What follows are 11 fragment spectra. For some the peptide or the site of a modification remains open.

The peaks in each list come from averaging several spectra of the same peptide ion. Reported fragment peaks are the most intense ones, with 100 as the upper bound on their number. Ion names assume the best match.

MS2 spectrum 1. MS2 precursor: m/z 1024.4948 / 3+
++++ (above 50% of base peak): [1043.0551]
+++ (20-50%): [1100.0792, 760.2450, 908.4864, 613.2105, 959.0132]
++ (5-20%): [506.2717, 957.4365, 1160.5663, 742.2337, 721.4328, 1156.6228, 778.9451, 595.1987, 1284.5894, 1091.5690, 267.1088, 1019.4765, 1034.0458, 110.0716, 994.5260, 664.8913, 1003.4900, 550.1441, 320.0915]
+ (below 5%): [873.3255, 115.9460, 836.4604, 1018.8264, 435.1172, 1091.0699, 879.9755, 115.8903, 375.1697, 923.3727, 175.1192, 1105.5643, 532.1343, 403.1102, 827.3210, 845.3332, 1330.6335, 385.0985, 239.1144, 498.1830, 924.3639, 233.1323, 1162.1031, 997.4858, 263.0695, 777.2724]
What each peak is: y1 at 175.1192 | internal DM(+15.99) at 263.0695 | internal GDM(+15.99) at 320.0915 | internal M(+15.99)IN at 375.1697 | internal DDGD at 403.1102 | internal DGDM(+15.99) at 435.1172 | b5 at 498.1830 | b6-18 at 595.1987 | b6 at 613.2105 | y13^2 at 664.8913 | y14^2 at 721.4328 | b7-18 at 742.2337 | b7 at 760.2450 | y15^2 at 778.9451 | y16^2 at 836.4604 | a8 at 845.3332 | b8 at 873.3255 | y17^2 at 879.9755 | y18^2 at 908.4864 | b9-64 at 923.3727 | b9-64 isotope at 924.3639 | y19^2 at 959.0132 | y20^2 at 994.5260 | prec-17^3 at 1018.8264 | y21-18^2 at 1034.0458 | y21^2 at 1043.0551 | y22-18^2 at 1091.0699 | y22-17^2 at 1091.5690 | y22^2 at 1100.0792 | y23^2 at 1156.6228
Leading candidate: Q(-17.03)VDDGDM(+15.99)INPATGSDDLGGTRASIGNVKLR
Certainty: fairly confident
Competing matches: nothing close
Modified residues: cyclisation to pyroglutamate on Q1 and oxidation on M7

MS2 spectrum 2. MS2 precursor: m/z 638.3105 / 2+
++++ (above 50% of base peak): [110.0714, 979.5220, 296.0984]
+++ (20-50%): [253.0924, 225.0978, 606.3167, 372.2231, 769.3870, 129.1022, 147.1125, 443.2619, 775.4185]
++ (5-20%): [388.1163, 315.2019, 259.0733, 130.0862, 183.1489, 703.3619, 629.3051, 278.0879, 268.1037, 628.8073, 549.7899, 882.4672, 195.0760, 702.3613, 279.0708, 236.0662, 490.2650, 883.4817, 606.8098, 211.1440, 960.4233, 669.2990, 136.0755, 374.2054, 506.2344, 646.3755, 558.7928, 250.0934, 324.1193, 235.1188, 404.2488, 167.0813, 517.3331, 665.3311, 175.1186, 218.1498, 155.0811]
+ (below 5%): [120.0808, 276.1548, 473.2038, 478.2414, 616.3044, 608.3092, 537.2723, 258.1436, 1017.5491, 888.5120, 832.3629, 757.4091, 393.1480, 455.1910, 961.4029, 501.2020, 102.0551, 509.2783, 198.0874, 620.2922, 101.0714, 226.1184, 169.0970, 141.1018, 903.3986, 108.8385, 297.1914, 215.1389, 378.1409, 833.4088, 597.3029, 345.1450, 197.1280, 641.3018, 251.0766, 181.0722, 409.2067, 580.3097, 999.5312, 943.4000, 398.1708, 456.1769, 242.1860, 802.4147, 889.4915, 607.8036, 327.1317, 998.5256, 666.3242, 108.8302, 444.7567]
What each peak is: immonium E at 102.0551 | y1-18 at 129.1022 | y1-17 at 130.0862 | y1 at 147.1125 | b2-64 at 195.0760 | y2-18 at 258.1436 | b2 at 259.0733 | y2 at 276.1548 | b3-64 at 324.1193 | b3 at 388.1163 | y3 at 404.2488 | y7^2 at 444.7567 | a4 at 473.2038 | b4 at 501.2020 | y8^2 at 509.2783 | y4 at 517.3331 | prec-64^2 at 606.3167 | prec-64^2 isotope at 606.8098 | prec-18^2 at 629.3051 | y5 at 646.3755 | y6-18 at 757.4091 | y6 at 775.4185 | y7 at 888.5120 | y8-18 at 999.5312 | y8 at 1017.5491
Leading candidate: Q(-17.03)M(+15.99)EIEELKEK
Certainty: confident
Competing matches: nothing close
Modified residues: cyclisation to pyroglutamate on Q1 and oxidation on M2
Species: Escherichia coli

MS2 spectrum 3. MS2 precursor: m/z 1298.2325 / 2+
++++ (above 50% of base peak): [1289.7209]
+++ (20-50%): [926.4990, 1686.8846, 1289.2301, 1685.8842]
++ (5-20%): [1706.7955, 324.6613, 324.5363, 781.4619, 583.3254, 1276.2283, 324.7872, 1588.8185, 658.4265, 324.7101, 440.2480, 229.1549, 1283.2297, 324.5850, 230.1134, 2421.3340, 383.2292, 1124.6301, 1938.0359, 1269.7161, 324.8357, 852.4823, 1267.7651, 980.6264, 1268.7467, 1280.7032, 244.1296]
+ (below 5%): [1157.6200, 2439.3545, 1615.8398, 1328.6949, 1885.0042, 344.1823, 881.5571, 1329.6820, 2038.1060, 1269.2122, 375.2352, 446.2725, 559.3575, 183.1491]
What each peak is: y3 at 375.2352 | y4 at 446.2725 | y5 at 559.3575 | y6 at 658.4265 | b9 at 881.5571 | b10 at 980.6264 | y10 at 1157.6200 | b13 at 1267.7651 | prec-18^2 at 1289.2301 | prec-17^2 at 1289.7209 | y12 at 1328.6949 | y12 isotope at 1329.6820 | y15 at 1615.8398 | y18 at 1885.0042 | b19 at 1938.0359 | y20-17 at 2038.1060 | b24 at 2421.3340 | y24 at 2439.3545
Leading candidate: RAVITGLGIVSSIGNNQQEVLASLR
Certainty: fairly confident
Competing matches: nothing close
Modified residues: none
Species: Escherichia coli

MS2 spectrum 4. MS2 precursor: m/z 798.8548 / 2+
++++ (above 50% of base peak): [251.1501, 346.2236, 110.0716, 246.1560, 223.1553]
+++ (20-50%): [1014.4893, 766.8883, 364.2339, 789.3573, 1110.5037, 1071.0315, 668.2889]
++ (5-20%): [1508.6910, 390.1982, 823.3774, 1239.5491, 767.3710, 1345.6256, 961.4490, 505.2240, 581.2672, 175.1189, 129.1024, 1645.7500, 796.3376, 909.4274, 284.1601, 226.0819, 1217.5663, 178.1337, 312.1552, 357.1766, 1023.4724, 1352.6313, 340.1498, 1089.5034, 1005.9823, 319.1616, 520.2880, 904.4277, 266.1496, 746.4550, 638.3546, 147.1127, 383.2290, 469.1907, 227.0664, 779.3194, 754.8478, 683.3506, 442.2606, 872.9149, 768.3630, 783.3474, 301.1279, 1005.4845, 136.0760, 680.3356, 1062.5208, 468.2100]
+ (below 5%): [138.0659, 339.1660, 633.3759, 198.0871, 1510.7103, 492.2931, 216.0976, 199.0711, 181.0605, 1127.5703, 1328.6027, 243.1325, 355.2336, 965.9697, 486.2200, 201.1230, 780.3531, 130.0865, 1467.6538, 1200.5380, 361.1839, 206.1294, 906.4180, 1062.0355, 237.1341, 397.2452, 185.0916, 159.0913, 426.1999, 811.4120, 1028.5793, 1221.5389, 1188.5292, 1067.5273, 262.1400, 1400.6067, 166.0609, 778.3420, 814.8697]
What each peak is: y1-18 at 129.1024 | y1-17 at 130.0865 | immonium Y at 136.0760 | y1 at 147.1127 | a2 at 216.0976 | b2-18 at 226.0819 | b2-17 at 227.0664 | y2 at 262.1400 | y3 at 319.1616 | b3-18 at 339.1660 | b3-17 at 340.1498 | b3 at 357.1766 | y4 at 390.1982 | b4-18 at 468.2100 | b4-17 at 469.1907 | b4 at 486.2200 | y5 at 505.2240 | y6 at 668.2889 | y7-18 at 778.3420 | y7-17 at 779.3194 | b7-18 at 783.3474 | y8 at 909.4274
Leading candidate: QDIESN(+0.98)LQYDAGDK
Certainty: leaning
Competing matches: Q(+0.98)DIESNLQYDAGDK - doubtful
The fragments leave the site open.
Species: Escherichia coli

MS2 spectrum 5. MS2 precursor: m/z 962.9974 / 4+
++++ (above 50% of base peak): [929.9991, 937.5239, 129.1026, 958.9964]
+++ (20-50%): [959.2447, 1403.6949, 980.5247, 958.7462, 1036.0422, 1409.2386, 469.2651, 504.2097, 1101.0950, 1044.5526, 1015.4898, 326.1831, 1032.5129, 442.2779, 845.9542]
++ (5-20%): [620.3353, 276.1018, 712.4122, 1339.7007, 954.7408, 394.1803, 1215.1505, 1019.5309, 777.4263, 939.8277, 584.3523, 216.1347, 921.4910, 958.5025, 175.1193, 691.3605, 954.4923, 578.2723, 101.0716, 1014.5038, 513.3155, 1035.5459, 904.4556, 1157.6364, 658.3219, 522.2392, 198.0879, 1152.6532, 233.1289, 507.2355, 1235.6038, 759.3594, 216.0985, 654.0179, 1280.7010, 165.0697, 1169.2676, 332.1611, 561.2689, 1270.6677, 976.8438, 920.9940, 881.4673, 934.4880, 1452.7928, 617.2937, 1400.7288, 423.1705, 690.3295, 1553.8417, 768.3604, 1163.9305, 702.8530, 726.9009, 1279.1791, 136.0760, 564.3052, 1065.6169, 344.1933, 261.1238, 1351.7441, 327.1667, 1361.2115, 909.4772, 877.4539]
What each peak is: a1 at 101.0716 | immonium Y at 136.0760 | y1 at 175.1193 | b2-18 at 198.0879 | b2 at 216.0985 | internal SK at 216.1347 | internal PY-28 at 233.1289 | internal PY at 261.1238 | b3-18 at 326.1831 | b3-17 at 327.1667 | internal PAY at 332.1611 | b3 at 344.1933 | y4 at 442.2779 | y9^2 at 469.2651 | internal PYQD at 504.2097 | y5 at 513.3155 | internal PAYTQ at 561.2689 | y16^3 at 564.3052 | y6 at 584.3523 | internal PYQDL at 617.2937 | y18^3 at 620.3353 | y19^3 at 654.0179 | b6-17 at 658.3219 | y7 at 712.4122 | y14^2 at 726.9009 | b13^2 at 768.3604 | y15^2 at 777.4263 | y16^2 at 845.9542 | b8 at 904.4556 | y18-18^2 at 920.9940 | y18-17^2 at 921.4910 | y18^2 at 929.9991 | y9 at 937.5239 | y26^3 at 939.8277 | prec-18^4 at 958.5025 | prec-17^4 at 958.7462 | prec-17^4 isotope at 958.9964 | prec-17^4 2nd isotope at 959.2447 | y19^2 at 980.5247 | b9-18 at 1014.5038 | b9-17 at 1015.4898 | b9 at 1032.5129 | y10 at 1065.6169 | y21^2 at 1101.0950 | y11 at 1152.6532 | y22^2 at 1157.6364 | y32^3 at 1169.2676 | y23^2 at 1215.1505 | y24-17^2 at 1270.6677 | y24^2 at 1279.1791 | y12 at 1280.7010 | y13 at 1351.7441 | y26-17^2 at 1400.7288 | y26^2 at 1409.2386 | y14 at 1452.7928 | y15 at 1553.8417
Leading candidate: QSKPAYTQQPYQDLLQTPAHTTAQSKPQQAAPVAR
Certainty: confident
Competing matches: nothing close
Modified residues: none

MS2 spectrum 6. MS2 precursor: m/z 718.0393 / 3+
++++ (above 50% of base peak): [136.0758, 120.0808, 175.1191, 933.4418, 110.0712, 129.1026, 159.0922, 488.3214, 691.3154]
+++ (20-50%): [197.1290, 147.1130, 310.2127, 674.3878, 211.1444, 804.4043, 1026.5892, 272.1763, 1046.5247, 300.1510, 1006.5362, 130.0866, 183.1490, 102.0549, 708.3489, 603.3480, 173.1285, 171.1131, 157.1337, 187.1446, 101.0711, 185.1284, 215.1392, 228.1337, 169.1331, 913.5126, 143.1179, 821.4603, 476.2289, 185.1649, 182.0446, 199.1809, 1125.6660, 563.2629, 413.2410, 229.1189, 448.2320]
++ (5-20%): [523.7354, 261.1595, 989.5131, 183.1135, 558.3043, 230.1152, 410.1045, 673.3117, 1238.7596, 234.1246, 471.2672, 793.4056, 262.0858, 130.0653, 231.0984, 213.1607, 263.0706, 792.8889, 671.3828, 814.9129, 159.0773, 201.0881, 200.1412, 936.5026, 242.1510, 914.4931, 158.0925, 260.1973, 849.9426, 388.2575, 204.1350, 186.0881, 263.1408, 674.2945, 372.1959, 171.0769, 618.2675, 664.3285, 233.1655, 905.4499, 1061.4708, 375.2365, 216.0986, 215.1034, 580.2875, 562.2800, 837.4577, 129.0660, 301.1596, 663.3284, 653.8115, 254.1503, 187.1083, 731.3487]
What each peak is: immonium Q at 101.0711 | immonium E at 102.0549 | immonium H at 110.0712 | immonium F at 120.0808 | y1-17 at 158.0925 | y1 at 175.1191 | a2 at 183.1135 | y3 at 375.2365 | internal ELVA at 413.2410 | a4 at 448.2320 | b4 at 476.2289 | y4 at 488.3214 | b5 at 563.2629 | y5 at 603.3480 | a6 at 663.3284 | b6-18 at 673.3117 | b6-17 at 674.2945 | y6 at 674.3878 | b6 at 691.3154 | b13-17^2 at 731.3487 | b7 at 804.4043 | y7 at 821.4603 | a8 at 905.4499 | b8 at 933.4418 | y8 at 936.5026 | b18^2 at 989.5131 | b9 at 1046.5247
Leading candidate: Q(-17.03)VQHSQLELVAN(+0.98)FADISLR
Certainty: confident
Competing matches: nothing close
Modified residues: cyclisation to pyroglutamate on Q1 and deamidation on N12
Species: Escherichia coli

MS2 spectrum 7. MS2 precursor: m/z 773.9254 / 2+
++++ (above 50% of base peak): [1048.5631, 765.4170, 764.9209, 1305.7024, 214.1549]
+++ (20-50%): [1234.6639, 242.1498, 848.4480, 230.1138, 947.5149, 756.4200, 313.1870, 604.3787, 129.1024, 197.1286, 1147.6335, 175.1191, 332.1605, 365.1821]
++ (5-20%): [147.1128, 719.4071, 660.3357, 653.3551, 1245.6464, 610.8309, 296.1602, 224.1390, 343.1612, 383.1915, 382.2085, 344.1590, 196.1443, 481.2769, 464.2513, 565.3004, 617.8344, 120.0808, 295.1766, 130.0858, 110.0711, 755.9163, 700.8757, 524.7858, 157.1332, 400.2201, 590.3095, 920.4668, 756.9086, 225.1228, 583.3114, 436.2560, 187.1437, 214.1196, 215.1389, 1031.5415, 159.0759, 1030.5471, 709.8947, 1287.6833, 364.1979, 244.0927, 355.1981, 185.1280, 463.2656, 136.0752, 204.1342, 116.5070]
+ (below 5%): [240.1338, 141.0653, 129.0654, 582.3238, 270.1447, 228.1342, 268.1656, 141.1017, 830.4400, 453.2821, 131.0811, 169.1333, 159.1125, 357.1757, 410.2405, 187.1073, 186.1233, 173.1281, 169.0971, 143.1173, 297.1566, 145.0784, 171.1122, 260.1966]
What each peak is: y1-18 at 129.1024 | y1-17 at 130.0858 | internal AS-28 at 131.0811 | internal AS-18 at 141.0653 | y1 at 147.1128 | internal LA-28 at 157.1332 | internal AS at 159.0759 | internal SV-28 at 159.1125 | internal SV-18 at 169.0971 | internal LA at 185.1280 | internal SV at 187.1073 | internal TL-28 at 187.1437 | internal TL-18 at 197.1286 | a2 at 214.1549 | internal TL at 215.1389 | b2-18 at 224.1390 | b2-17 at 225.1228 | b2 at 242.1498 | y2 at 260.1966 | b3-18 at 295.1766 | b3-17 at 296.1602 | b3 at 313.1870 | b4-18 at 382.2085 | b4-17 at 383.1915 | b4 at 400.2201 | b5-18 at 481.2769 | y9^2 at 524.7858 | b6-18 at 582.3238 | b6-17 at 583.3114 | y5 at 604.3787 | y11^2 at 617.8344 | y12^2 at 653.3551 | b13^2 at 700.8757 | y13^2 at 709.8947 | y6 at 719.4071 | prec-18^2 at 764.9209 | prec-17^2 at 765.4170 | y7-18 at 830.4400 | y7 at 848.4480 | y8 at 947.5149 | y9-18 at 1030.5471 | y9-17 at 1031.5415 | y9 at 1048.5631 | y10 at 1147.6335 | y11 at 1234.6639 | y12 at 1305.7024
Leading candidate: QLASVTVEDSRTLK
Certainty: confident
Competing matches: nothing close
Modified residues: none
Species: Escherichia coli

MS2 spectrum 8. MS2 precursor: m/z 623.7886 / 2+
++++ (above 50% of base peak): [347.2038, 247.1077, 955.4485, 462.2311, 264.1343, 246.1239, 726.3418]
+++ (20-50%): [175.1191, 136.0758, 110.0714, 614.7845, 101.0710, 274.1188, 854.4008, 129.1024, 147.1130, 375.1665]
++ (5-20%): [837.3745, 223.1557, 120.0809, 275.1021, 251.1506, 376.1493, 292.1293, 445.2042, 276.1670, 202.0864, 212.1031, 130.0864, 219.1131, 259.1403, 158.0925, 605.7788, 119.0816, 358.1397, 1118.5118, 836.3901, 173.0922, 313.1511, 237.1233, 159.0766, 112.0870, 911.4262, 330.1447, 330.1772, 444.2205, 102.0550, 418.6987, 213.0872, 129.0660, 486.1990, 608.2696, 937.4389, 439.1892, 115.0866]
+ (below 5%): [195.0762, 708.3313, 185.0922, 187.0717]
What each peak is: a1 at 101.0710 | immonium R-17 at 112.0870 | immonium Y at 136.0758 | y1-17 at 158.0925 | internal N(+0.98)A-28 at 159.0766 | internal AT at 173.0922 | y1 at 175.1191 | internal N(+0.98)A at 187.0717 | y2-17 at 259.1403 | a2 at 264.1343 | b2-18 at 274.1188 | b2-17 at 275.1021 | y2 at 276.1670 | b2 at 292.1293 | y5^2 at 313.1511 | y3-17 at 330.1772 | y3 at 347.2038 | b3-18 at 375.1665 | b3-17 at 376.1493 | y7-18^2 at 418.6987 | y4-18 at 444.2205 | y4-17 at 445.2042 | y4 at 462.2311 | y5-17 at 608.2696 | prec-18^2 at 614.7845 | y6-18 at 708.3313 | y6 at 726.3418 | y7-18 at 836.3901 | y7-17 at 837.3745 | y7 at 854.4008 | y8-18 at 937.4389 | y8 at 955.4485 | y9 at 1118.5118
Leading candidate: QYTQTYN(+0.98)ATR
Certainty: confident
Competing matches: nothing close
Modified residues: deamidation on N7
Species: Escherichia coli

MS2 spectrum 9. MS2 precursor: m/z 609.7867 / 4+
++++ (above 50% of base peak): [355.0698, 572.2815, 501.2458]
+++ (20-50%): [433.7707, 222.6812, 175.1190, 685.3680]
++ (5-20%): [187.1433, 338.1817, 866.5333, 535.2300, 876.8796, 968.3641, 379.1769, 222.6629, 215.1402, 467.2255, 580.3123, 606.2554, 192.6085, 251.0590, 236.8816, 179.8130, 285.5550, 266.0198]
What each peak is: y1 at 175.1190 | y2 at 338.1817 | y3 at 501.2458 | b5 at 535.2300 | y4 at 572.2815 | b6 at 606.2554 | y5 at 685.3680
Leading candidate: Q(-17.03)GTHQAMDDIRESVAELAYYR
Certainty: fairly confident
Competing matches: nothing close
Modified residues: cyclisation to pyroglutamate on Q1
Species: Escherichia coli

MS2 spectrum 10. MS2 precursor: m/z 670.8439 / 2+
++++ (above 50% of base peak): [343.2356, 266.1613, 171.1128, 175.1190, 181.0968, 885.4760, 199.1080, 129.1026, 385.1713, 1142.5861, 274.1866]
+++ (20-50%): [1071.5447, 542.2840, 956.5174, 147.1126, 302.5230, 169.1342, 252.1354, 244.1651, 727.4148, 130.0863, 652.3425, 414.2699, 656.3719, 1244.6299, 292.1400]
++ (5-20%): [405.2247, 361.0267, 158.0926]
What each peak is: y1-18 at 129.1026 | y1-17 at 130.0863 | y1 at 147.1126 | a2 at 171.1128 | b2-18 at 181.0968 | b2 at 199.1080 | b3-18 at 252.1354 | y3 at 343.2356 | b4 at 385.1713 | y4 at 414.2699 | y7 at 656.3719 | y8 at 727.4148 | y10 at 885.4760 | y11 at 956.5174 | y12 at 1071.5447 | y13 at 1142.5861
Leading candidate: PTADAGTANAGAPVK
Certainty: confident
Competing matches: nothing close
Modified residues: none
Species: Escherichia coli

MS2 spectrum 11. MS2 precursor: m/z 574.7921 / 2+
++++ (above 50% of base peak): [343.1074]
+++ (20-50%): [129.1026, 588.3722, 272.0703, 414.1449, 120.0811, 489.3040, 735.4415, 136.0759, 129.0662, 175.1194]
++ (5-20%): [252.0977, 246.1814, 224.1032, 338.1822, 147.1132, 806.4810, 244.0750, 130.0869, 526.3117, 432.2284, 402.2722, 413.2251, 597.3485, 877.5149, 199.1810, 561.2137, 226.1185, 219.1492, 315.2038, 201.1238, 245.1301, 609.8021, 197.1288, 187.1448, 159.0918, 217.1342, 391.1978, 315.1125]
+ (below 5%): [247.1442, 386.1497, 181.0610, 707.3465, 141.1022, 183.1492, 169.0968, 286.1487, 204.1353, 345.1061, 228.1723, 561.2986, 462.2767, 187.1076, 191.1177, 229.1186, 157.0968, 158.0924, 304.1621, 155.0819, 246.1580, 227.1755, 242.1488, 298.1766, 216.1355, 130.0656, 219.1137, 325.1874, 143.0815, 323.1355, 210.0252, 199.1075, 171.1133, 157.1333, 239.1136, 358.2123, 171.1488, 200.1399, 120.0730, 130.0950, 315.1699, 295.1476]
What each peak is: immonium F at 120.0811 | y1-18 at 129.1026 | y1-17 at 130.0869 | internal AA at 143.0815 | y1 at 147.1132 | internal GV at 157.0968 | internal VS-18 at 169.0968 | internal VS at 187.1076 | internal AF-28 at 191.1177 | internal AF at 219.1137 | internal FV-28 at 219.1492 | y2-18 at 228.1723 | a2 at 244.0750 | y2 at 246.1814 | internal FV at 247.1442 | b2 at 272.0703 | a3 at 315.1125 | b3 at 343.1074 | a4 at 386.1497 | internal FVSG at 391.1978 | y4 at 402.2722 | b4 at 414.1449 | y5 at 489.3040 | b5 at 561.2137 | y6 at 588.3722 | y7 at 735.4415 | y8 at 806.4810 | y9 at 877.5149
Leading candidate: Q(-17.03)C(+57.02)AAFVSGVVK
Certainty: confident
Competing matches: nothing close
Modified residues: cyclisation to pyroglutamate on Q1 and carbamidomethylation on C2
Species: Escherichia coli

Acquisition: The sample material stems from Escherichia coli. Frag. method: HCD.